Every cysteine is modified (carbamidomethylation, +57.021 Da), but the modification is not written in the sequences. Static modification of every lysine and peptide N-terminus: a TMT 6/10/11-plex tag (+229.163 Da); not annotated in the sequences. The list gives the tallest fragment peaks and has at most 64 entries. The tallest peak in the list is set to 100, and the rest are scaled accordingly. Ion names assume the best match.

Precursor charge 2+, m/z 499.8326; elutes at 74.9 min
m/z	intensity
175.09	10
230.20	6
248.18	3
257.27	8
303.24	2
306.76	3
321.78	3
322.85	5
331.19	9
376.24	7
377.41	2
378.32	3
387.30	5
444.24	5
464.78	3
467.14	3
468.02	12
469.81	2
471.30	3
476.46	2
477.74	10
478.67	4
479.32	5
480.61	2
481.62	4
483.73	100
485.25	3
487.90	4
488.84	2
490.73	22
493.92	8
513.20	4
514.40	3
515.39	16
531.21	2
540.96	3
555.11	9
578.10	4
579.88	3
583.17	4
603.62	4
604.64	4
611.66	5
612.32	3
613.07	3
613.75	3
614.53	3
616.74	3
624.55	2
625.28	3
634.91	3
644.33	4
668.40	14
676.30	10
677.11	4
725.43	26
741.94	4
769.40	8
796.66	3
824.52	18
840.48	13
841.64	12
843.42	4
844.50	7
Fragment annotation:
175.09,y1
387.30,y3
668.40,y6
331.19,b1
444.24,b2
515.39,b3
612.32,b4
725.43,b5
824.52,b6
303.24,a1
490.73,p-18(2+)
Possible identities: {"TIAPLVR": "firm, 99%"}
Formula: C43[13C]4H84N11[15N]O11
Precursor error: +1.9 ppm
Share of listed intensity explained: 28%
From protein: Uncharacterized protein (PAPYR_5323, A0ABQ8ULI4)
Species: Paratrimastix pyriformis
Order taken from the database: none

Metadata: Taxon: Paratrimastix pyriformis. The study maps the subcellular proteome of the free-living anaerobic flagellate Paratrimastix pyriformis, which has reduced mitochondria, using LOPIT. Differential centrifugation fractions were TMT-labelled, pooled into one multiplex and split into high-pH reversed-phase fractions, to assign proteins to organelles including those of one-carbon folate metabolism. Conditions of this sample: material: cells; tmt channels: differential centrifugation subcellular fractions (LOPIT). enzyme=trypsin. Spectra were recorded on Orbitrap Fusion using CID fragmentation. Low-resolution MS/MS; allow 0.5 m/z on fragment masses.